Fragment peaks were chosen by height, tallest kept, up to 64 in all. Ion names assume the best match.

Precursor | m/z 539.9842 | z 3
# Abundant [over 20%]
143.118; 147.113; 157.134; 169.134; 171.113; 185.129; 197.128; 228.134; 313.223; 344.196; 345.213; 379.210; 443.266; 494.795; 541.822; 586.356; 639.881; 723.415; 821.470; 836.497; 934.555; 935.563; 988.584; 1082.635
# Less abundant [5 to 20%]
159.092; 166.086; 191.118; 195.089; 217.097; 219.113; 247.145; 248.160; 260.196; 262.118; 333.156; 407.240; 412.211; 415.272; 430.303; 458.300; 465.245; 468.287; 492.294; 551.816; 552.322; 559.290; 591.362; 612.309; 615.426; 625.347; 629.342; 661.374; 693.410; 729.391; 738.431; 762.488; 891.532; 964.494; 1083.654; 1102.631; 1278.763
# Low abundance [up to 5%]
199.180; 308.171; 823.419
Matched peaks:
- y1, 147.11
- a2, 157.13
- b2, 185.13
- y2, 260.20
- int AFN, 333.16
- y4, 430.30
- y8++, 494.80
- y9++, 551.82
- y9++ isotope, 552.32
- int PEFK[+57.0215], 559.29
- y5, 615.43
- y10++, 625.35
- int PEFK[+57.0215]GI, 729.39
- y6, 762.49
- y7, 891.53
- y8, 988.58
- y9, 1102.63
Peptide candidates:
1. ALIAFNPEFK[+57.0215]GILK - 75%
2. other - 25%
Measured neutral mass: 1616.931 Da

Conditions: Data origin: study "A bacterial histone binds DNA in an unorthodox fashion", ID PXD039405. Sample details: organism: Bdellovibrio bacteriovorus; material: cells; extract: whole cell extract; method: Q Exactive, HCD, 120 min gradient. Digestion of the proteins employed trypsin. Fragmentation by HCD.